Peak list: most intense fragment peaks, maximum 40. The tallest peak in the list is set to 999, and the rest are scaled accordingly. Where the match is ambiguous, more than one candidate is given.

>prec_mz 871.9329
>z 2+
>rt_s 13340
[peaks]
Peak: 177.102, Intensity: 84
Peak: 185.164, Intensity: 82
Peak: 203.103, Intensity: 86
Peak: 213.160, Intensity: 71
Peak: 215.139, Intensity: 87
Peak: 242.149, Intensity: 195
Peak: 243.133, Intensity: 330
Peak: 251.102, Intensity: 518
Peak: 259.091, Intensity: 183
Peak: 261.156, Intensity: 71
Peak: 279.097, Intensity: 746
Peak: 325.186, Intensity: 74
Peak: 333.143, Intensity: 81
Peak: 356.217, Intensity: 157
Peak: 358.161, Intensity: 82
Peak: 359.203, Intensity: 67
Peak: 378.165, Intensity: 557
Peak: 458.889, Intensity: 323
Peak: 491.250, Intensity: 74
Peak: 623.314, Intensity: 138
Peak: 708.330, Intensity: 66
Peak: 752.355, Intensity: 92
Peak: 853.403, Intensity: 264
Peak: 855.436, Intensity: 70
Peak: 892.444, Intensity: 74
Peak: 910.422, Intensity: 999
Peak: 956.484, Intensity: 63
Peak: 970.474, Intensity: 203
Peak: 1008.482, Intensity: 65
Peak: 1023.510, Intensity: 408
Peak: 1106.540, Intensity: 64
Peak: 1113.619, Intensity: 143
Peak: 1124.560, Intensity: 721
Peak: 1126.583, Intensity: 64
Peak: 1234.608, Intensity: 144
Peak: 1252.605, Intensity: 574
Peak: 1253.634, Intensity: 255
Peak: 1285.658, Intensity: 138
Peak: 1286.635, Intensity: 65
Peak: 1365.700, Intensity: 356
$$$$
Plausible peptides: {"N[Deamidated]YVLQTLGTETYRPS": "confident"}
Modified residues: deamidation on N1; Theoretical neutral mass: 1741.8523 Da; Mass error: -0.6 ppm; Matched intensity: 71%; From protein: Importin subunit beta-1 (KPNB1, Q14974); Location: 93-107; Taxon: Homo sapiens; Observed mass: 1741.851 Da
Peak labels: 185.16 [int. VL-CO], 203.10 [y2], 213.16 [int. VL], 215.14 [int. TL], 242.15 [int. LQ], 251.10 [a2], 279.10 [b2], 359.20 [y3], 378.17 [b3], 491.25 [b4], 623.31 [y5], 752.36 [y6], 853.40 [y7], 910.42 [y8], 1023.51 [y9], 1106.54 [y10-H2O], 1124.56 [y10], 1234.61 [y11-H2O], 1252.61 [y11], 1365.70 [y12]

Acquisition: The sample was taken from Homo sapiens. Conditions of this sample: strain: U2OS; material: whole cell lysate; method: SILAC (light vs heavy arginine), Q Exactive Top10 DDA. Note that fragmentation was by HCD.